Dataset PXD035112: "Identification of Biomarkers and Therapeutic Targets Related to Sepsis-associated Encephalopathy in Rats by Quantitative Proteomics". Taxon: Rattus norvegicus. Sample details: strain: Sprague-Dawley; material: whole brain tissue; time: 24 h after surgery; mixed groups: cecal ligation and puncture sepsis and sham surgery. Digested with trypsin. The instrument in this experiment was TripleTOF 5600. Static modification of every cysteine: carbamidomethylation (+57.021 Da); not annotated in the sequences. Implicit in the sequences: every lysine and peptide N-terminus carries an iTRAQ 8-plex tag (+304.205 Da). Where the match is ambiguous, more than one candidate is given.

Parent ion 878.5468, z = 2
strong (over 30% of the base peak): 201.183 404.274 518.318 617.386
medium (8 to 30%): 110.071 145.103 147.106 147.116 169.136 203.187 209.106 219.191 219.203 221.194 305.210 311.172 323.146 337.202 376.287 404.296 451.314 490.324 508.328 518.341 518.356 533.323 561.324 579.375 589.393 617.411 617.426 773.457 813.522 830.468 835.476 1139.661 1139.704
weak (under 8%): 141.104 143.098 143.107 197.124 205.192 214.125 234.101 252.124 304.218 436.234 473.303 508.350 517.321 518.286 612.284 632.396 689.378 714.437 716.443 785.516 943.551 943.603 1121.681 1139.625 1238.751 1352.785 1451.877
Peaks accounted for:
y1	451.314
y2	508.328
y3	579.375
y4	716.443
y5	773.457
y6	830.468
y7	943.551
y9	1139.704
y10	1238.751
y11	1352.785
b1	404.274
b2	518.318
b3	617.386
b4	714.437
b5	813.522
a1	376.287
a2	490.324
a3	589.393
a5	785.516
int GGHA	323.146
Imm-H	110.071
tag ion	305.210
ID: VNVPVIGGHAGK (0.99)
Molecular formula: C65[13C]14H134N22[15N]2O20; Error: +9.9 ppm; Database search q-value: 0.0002